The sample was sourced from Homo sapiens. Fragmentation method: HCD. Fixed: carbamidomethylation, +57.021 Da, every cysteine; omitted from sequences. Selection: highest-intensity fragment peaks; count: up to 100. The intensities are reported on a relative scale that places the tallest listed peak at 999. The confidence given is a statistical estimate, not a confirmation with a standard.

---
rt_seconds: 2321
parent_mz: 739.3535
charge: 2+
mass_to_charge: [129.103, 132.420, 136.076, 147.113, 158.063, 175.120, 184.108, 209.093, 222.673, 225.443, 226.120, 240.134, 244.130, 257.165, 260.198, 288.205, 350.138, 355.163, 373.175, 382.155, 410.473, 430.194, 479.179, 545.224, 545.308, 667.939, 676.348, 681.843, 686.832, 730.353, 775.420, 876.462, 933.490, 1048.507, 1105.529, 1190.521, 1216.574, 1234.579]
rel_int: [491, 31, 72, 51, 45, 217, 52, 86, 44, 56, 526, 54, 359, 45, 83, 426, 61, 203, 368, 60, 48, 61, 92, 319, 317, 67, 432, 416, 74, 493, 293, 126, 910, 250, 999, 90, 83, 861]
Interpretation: DKEGN(+0.98)GTVMGAEIR (80%); alternatively DKEGN(+0.98)GTVMGAELR (20%)
Precursor neutral mass: 1476.692 Da
Fragment matches, assuming the first: y11 at 1105.529; y9 at 933.490; y12 at 1234.579; b2-H2O at 226.120; precursor-H2O^2+ at 730.353; y6 at 676.348; y2 at 288.205; y13^2+ at 681.843; b3 at 373.175; b2 at 244.130; b5 at 545.224; y5 at 545.308; y7 at 775.420; y10 at 1048.507; y1 at 175.120; b3-H2O at 355.163; y8 at 876.462; b12 at 1190.521; y12-H2O at 1216.574; b4 at 430.194